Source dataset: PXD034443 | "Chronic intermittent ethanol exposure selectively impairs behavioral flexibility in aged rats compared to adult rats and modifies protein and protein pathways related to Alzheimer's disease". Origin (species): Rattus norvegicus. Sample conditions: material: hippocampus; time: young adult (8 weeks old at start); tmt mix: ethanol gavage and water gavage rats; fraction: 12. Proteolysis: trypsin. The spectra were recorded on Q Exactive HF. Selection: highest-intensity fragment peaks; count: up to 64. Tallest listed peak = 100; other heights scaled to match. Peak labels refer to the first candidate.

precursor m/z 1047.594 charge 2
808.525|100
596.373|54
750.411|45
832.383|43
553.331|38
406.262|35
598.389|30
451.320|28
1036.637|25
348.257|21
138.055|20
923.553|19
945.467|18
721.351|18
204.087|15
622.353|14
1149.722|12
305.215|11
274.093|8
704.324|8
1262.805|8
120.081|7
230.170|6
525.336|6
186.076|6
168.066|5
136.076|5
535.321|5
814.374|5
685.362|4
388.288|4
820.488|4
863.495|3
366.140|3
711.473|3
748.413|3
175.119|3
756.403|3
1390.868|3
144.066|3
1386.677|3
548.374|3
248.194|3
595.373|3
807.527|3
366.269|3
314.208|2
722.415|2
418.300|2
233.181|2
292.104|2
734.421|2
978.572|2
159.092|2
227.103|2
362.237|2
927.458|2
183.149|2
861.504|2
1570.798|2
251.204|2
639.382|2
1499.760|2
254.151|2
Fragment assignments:
451.320	y1 +K(tmtpro)
598.389	y2 +F
711.473	y3 +I
808.525	y4 +P
923.553	y5 +D
1036.637	y6 +L
1149.722	y7 +I
1262.805	y8 +L
1390.868	y9 +Q
406.262	b1 +(tmtpro)-T
553.331	b2 +F
704.324	b3 +C(triox)
832.383	b4 +Q
945.467	b5 +L
535.321	b2-H2O
814.374	b4-H2O
927.458	b5-H2O
525.336	a2
120.081	F immonium
305.215	tag ion
Peptide matches:
- (tmtpro)-TFC(triox)QLILDPIFK(tmtpro) [0.90]
PTMs: a TMTpro tag on the N-terminus, trioxidation on C3 and a TMTpro tag on K12; Theoretical neutral mass: 2093.1728 Da; Bond coverage: 11 of 11; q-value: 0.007; Order not fixed by the main ion series: none